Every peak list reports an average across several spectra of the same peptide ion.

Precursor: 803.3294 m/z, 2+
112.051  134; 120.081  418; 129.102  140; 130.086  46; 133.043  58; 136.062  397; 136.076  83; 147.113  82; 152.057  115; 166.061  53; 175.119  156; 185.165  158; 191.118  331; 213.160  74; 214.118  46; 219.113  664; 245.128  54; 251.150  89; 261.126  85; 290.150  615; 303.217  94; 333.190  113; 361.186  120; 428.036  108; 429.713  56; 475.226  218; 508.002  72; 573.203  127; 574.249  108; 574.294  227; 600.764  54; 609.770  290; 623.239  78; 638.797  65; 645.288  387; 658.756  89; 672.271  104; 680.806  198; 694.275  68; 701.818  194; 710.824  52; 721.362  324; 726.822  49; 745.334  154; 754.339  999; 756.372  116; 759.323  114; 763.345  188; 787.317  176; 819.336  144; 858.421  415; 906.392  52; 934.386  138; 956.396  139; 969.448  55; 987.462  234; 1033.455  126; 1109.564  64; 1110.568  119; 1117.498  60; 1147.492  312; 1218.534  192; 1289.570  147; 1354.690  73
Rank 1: FAAAC[+57.0215]EHFVSRGS[+79.9663]S, 0.75; alternatively FAAAC[+57.0215]EHFVSRGSS[+79.9663], 0.20
Protein's organism: Escherichia coli
Fragment annotation, taking the likeliest candidate: {"120.081": "F immonium", "133.043": "C(cam) immonium", "191.118": "a2", "214.118": "int AAA", "219.113": "b2", "290.150": "b3", "333.190": "a4", "361.186": "b4", "429.713": "y8-H3PO4^2", "475.226": "y5-H3PO4", "573.203": "y5", "574.249": "y10-H3PO4^2", "574.294": "y6-H3PO4", "609.770": "y11-H3PO4^2", "623.239": "y10^2", "638.797": "b11^2", "645.288": "y12-H3PO4^2", "658.756": "y11^2", "672.271": "y6", "680.806": "y13-H3PO4^2", "694.275": "y12^2", "701.818": "b13-H3PO4^2", "721.362": "y7-H3PO4", "754.339": "parent-H3PO4^2", "759.323": "a7", "787.317": "b7", "819.336": "y7", "858.421": "y8-H3PO4", "906.392": "a8", "934.386": "b8", "956.396": "y8", "987.462": "y9-H3PO4", "1033.455": "b9", "1147.492": "y10-H3PO4", "1218.534": "y11-H3PO4", "1289.570": "y12-H3PO4"}

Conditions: Material from Escherichia coli was analysed. Fragmentation: HCD.